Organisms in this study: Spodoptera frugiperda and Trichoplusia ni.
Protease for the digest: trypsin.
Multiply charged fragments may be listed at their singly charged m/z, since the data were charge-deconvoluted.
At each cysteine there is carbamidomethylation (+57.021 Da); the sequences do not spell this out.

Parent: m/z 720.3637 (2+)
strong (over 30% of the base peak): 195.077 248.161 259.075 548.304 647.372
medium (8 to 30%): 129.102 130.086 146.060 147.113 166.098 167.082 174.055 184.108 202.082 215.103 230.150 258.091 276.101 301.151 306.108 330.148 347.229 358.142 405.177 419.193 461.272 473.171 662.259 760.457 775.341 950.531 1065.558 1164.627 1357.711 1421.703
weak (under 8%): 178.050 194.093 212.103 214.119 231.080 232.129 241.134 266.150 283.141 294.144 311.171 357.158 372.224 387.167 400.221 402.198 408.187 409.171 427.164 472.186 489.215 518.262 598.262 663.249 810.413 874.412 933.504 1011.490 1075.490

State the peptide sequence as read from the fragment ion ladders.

For precursor m/z 720.3637 and charge 2+: neutral mass 1438.713 Da.

y series, C-terminal end first, starting from the mass of water plus a proton (19.018):
y1 147.113: +128.095 = K
y2 248.161: +101.048 = T
y3 347.229: +99.068 = V
y4 461.272: +114.043 = N
y5 548.304: +87.032 = S
y6 647.372: +99.068 = V
y7 760.457: +113.085 = L/I
y8 950.531: +190.074 = W(+3.99)
y9 1065.558: +115.027 = D
y10 1164.627: +99.069 = V
From the end of the y ladder to the whole peptide (MH+): 275.09 = a gap (could be M(+15.99) + Q, in either order)

These steps get as far as {275.09}VDW(kyn)LVSNVTK, leaving the gaps open. L is written for L/I.

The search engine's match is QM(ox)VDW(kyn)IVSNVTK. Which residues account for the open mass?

Gap 275.09 -> QM(ox) (275.094)
Total: 1438.713 Da calculated, 1438.713 Da from the precursor.

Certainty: 0.90
Fragment assignments:
mz,ion
259.075,b2-NH3
647.372,y6
248.161,y2
548.304,y5
358.142,b3-NH3
760.457,y7
276.101,b2
147.113,y1
1065.558,y9
301.151,internal VSN
129.102,y1-H2O
306.108,internal DW(kyn)
473.171,b4-NH3
775.341,b6-H2O
258.091,b2-H2O
950.531,y8
347.229,y3
1164.627,y10
461.272,y4
130.086,y1-NH3
405.177,internal VDW(kyn)
202.082,internal SN
230.150,y2-H2O
419.193,internal DW(kyn)I
215.103,internal VD
662.259,b5-H2O
400.221,internal VSNV
472.186,b4-H2O
874.412,b7-H2O
518.262,internal VDW(kyn)I
1075.490,b9-H2O
663.249,b5-NH3
933.504,y8-NH3
212.103,b2-CH4SO
402.198,internal SNVT
283.141,internal VSN-H2O
357.158,b3-H2O
214.119,internal NV
311.171,b3-CH4SO